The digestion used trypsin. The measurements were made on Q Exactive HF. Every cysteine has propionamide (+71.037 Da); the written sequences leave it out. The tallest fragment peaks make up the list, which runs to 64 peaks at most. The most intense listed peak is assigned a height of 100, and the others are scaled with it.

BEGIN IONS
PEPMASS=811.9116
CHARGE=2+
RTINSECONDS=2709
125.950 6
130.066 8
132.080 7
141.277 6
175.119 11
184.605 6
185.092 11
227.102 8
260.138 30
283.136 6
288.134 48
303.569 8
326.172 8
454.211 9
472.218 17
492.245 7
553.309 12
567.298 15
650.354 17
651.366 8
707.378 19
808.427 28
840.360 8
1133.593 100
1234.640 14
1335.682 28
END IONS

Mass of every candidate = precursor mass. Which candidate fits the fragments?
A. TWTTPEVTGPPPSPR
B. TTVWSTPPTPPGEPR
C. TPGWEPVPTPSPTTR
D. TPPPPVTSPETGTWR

A fits best. b and y ions matched in the spectrum: 10 for A, 1 for B, 1 for C and 1 for D.

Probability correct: 99%
Peak labels:
y1 175.119
int PS 185.092
int PE 227.102
a2 260.138
b2 288.134
int PEV 326.172
b4-H2O 472.218
y5 553.309
y11++ 567.298
y6 650.354
y7 707.378
y8 808.427
y11 1133.593
y12 1234.640
y13 1335.682